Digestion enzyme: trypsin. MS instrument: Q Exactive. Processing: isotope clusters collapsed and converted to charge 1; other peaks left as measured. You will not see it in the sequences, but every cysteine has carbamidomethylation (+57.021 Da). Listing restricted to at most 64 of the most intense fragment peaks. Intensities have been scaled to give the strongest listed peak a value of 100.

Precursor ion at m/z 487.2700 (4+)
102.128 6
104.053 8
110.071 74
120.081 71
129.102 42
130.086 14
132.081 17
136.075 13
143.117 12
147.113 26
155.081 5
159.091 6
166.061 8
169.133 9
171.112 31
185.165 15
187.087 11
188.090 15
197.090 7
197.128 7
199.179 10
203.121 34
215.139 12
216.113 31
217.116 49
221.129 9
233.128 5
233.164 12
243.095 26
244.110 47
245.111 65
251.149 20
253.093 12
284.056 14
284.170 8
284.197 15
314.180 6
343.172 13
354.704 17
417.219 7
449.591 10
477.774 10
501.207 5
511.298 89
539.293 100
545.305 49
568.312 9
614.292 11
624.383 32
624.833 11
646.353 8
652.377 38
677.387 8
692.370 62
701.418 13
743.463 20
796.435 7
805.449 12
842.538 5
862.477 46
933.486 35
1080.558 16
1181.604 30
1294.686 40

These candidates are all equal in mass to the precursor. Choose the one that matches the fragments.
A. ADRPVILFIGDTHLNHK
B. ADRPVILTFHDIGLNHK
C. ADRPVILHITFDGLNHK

Choice B (ADRPVILTFHDIGLNHK). Totals of matched b and y ions: 8 for A, 11 for B and 9 for C.

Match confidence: high
Peak assignments: 147.11 is y1 | 284.17 is y2 | 511.30 is y4 | 796.44 is y7 | 933.49 is y8 | 1080.56 is y9 | 1181.60 is y10 | 1294.69 is y11 | 343.17 is b3 | 539.29 is b5 | 652.38 is b6 | 129.10 is y1-H2O | 130.09 is y1-NH3 | 624.38 is a6 | 284.20 is internal IGL | 501.21 is internal TFHD | 110.07 is immonium H | 120.08 is immonium F